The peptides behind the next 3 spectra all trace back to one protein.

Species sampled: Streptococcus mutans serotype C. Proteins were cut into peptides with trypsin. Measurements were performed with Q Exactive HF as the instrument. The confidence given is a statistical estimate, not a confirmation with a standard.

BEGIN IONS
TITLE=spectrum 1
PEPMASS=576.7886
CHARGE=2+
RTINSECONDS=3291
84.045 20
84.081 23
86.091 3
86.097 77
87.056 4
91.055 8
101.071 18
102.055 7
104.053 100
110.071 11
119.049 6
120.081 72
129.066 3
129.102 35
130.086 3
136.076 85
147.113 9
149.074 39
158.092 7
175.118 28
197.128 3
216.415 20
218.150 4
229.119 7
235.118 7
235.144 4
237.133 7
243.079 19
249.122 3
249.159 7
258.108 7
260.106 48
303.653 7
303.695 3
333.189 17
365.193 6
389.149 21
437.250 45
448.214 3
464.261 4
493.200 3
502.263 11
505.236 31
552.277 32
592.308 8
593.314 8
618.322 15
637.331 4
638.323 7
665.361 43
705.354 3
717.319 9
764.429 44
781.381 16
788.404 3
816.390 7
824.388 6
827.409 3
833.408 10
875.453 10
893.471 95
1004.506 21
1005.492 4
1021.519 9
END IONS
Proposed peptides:
#1 MQEVIDYVR | 0.99
Assigned peaks:
* 175.118 = y1
* 437.250 = y3
* 552.277 = y4
* 665.361 = y5
* 764.429 = y6
* 893.471 = y7
* 260.106 = b2
* 389.149 = b3
* 158.092 = y1-NH3
* 875.453 = y7-H2O
* 1004.506 = y8-NH3
* 502.263 = y8-H2O^2+
* 243.079 = b2-NH3
* 229.119 = internal-EV
* 258.108 = internal-QE
* 84.045 = imm. E-H2O
* 86.097 = imm. L/I
* 101.071 = imm. Q
* 102.055 = imm. E
* 104.053 = imm. M
* 136.076 = imm. Y
Likely co-fragmented peptide: QLPHEEVIYIGDSAR, charge 3, m/z 576.30; its peaks: y3 333.189, y4 448.214, y5 505.236, y6 618.322, y7 781.381

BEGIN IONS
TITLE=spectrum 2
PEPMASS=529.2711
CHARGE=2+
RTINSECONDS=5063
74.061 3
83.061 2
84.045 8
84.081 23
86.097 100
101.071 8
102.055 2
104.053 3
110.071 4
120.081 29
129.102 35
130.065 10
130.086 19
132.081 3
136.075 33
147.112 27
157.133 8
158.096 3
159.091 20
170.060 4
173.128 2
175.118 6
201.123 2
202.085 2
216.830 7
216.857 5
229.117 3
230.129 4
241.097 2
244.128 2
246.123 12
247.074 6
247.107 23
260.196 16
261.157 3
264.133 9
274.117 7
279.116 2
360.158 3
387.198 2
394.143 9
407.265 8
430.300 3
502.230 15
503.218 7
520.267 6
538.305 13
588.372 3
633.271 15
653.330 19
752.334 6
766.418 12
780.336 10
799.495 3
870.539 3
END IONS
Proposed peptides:
#1 QYLDMFLK | 0.99
Assigned peaks:
* 147.112 = y1
* 260.196 = y2
* 407.265 = y3
* 538.305 = y4
* 653.330 = y5
* 766.418 = y6
* 129.102 = y1-H2O
* 130.086 = y1-NH3
* 274.117 = b2-H2O
* 387.198 = b3-H2O
* 502.230 = b4-H2O
* 503.218 = b4-NH3
* 633.271 = b5-H2O
* 780.336 = b6-H2O
* 101.071 = a1
* 264.133 = a2
* 520.267 = p-H2O^2+
* 201.123 = internal-LD-CO
* 229.117 = internal-LD
* 247.074 = internal-DM
* 261.157 = internal-FL
* 279.116 = internal-MF
* 360.158 = internal-LDM
* 394.143 = internal-DMF
* 84.045 = imm. Q-NH3
* 84.081 = imm. K-NH3
* 86.097 = imm. L/I
* 104.053 = imm. M
* 120.081 = imm. F
* 136.075 = imm. Y

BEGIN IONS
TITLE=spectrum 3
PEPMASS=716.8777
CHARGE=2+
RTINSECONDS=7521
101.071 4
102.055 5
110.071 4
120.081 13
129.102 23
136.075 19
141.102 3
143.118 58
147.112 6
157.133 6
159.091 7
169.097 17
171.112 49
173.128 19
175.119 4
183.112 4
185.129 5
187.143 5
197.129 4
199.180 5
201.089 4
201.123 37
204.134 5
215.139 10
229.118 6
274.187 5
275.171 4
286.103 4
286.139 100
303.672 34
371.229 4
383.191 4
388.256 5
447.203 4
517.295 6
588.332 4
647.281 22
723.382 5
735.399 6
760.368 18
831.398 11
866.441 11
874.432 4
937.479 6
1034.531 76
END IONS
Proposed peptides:
#1 GIDIPAMFAELAGK | 0.99
Assigned peaks:
* 147.112 = y1
* 204.134 = y2
* 275.171 = y3
* 388.256 = y4
* 517.295 = y5
* 588.332 = y6
* 735.399 = y7
* 866.441 = y8
* 937.479 = y9
* 1034.531 = y10
* 171.112 = b2
* 286.139 = b3
* 129.102 = y1-H2O
* 371.229 = y4-NH3
* 143.118 = a2
* 141.102 = internal-PA-CO
* 157.133 = internal-LA-CO
* 169.097 = internal-PA
* 185.129 = internal-LA
* 201.123 = internal-ID-CO
* 229.118 = internal-ID
* 447.203 = internal-PAMF
* 647.281 = internal-PAMFAE
* 102.055 = imm. E
* 120.081 = imm. F

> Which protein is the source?
Thiamine pyrophosphate-dependent dehydrogenase E1 component subunit alpha (IGS65_008290, A0AAX1K1M4).

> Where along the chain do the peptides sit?
QYLDMFLK (17-24), GIDIPAMFAELAGK (85-98), MQEVIDYVR (228-236).

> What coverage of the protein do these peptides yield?
Of the 331 residues in the protein, the peptides cover 31, or 9%.